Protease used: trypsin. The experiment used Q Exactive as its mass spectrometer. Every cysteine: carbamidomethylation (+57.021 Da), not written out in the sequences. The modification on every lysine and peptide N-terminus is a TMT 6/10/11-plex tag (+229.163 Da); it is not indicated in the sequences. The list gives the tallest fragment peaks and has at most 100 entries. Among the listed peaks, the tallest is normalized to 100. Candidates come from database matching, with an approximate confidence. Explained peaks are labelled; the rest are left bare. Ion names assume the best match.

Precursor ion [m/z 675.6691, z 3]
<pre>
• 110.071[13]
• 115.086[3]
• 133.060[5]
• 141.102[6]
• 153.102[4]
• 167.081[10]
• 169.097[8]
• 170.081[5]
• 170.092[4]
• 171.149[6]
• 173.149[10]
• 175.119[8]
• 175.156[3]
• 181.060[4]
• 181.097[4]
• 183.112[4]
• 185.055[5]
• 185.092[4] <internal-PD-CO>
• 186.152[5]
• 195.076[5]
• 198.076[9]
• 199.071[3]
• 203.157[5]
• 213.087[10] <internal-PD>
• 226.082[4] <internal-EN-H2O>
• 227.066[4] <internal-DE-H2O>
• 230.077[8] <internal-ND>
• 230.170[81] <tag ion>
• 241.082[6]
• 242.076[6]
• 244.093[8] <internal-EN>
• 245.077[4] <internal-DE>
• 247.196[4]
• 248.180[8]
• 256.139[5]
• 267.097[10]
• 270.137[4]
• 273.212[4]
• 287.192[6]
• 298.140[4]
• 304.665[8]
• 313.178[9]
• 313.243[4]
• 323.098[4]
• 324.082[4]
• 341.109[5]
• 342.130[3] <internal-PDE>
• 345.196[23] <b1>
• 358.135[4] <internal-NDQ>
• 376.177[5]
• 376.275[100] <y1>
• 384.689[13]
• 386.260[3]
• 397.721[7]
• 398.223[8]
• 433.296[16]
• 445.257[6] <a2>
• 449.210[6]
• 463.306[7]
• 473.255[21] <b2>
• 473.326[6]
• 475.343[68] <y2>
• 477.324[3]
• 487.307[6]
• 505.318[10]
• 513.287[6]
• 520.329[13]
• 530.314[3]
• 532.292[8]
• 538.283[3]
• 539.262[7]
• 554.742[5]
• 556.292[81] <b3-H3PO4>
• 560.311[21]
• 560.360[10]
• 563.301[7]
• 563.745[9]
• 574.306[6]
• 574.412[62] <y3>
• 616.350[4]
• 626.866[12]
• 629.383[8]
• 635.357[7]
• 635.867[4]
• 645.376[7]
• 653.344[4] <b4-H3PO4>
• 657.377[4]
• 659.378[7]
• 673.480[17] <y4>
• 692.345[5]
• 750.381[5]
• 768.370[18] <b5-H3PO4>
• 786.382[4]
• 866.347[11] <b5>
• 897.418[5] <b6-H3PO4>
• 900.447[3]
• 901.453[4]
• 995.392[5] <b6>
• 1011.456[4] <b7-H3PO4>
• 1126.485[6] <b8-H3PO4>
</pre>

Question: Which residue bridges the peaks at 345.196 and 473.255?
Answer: With a residue mass of 128.059, glutamine (Q) matches the gap of 128.059.

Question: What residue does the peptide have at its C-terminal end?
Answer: K, lysine.

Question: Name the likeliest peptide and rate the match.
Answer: {"DQT[Phospho]PDENDQVVVK": 0.99}

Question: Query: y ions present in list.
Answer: y1, y2, y3 and y4.

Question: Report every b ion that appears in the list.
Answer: b1, b2, b5 and b6.

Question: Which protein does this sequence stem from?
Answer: Insulin-like growth factor 2 mRNA-binding protein 3 (IGF2BP3, O00425), residues 526 to 538.

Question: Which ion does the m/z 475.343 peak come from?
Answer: The ion y2 accounts for m/z 475.343: the last 2 residues (VK), charge 1+.